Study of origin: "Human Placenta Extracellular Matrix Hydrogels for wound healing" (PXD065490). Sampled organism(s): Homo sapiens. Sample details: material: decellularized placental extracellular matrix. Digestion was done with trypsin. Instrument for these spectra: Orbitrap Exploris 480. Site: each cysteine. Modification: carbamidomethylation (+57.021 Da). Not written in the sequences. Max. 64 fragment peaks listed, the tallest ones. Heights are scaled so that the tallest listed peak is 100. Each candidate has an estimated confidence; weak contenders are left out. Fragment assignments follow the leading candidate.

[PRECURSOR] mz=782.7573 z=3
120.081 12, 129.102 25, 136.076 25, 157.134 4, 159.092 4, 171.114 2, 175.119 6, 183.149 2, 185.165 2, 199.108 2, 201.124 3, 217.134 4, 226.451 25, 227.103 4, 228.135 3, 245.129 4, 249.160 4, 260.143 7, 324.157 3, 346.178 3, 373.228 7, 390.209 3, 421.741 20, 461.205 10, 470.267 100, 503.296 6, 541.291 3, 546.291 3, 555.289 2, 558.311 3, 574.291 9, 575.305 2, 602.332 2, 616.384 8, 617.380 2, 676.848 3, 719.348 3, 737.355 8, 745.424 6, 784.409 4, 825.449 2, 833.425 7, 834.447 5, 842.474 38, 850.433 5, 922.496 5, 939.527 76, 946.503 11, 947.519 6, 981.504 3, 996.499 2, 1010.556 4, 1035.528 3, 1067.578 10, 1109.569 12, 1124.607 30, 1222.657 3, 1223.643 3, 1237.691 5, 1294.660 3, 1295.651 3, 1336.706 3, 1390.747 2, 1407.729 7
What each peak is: 120.081 imm F, 136.076 imm Y, 171.114 internal IG, 175.119 y1, 199.108 internal PE-CO, 217.134 internal PF-CO, 227.103 internal PE, 228.135 internal IGG, 245.129 internal PF, 260.143 b2, 324.157 internal PPE, 346.178 internal PFT, 373.228 b3, 390.209 y3, 421.741 y7 2+, 461.205 internal PFTD, 470.267 y8 2+, 503.296 y4, 546.291 b9-H2O 2+, 555.289 b9 2+, 574.291 internal PFTDI, 616.384 y5, 737.355 internal PFTDIY, 745.424 y6, 825.449 y7-NH3, 833.425 b7, 842.474 y7, 922.496 b17 2+, 939.527 y8, 946.503 b8, 1010.556 y9, 1067.578 y10, 1109.569 b9, 1124.607 y11, 1222.657 b10, 1237.691 y12, 1336.706 b12, 1407.729 b13
Interpretation: MKIPFTDIYIGGAPPEILQSR (confident)
Calculated mass: 2345.2453 Da
Mass error: +2.0 ppm
Explained intensity: 79%
Protein match: Laminin subunit alpha-4 (LAMA4, Q16363)
Protein positions: 1166-1186
Protein's organism: Homo sapiens
Neutral mass: 2345.250 Da
Order taken from the database: M1-K2, P4-D7, Q19-S20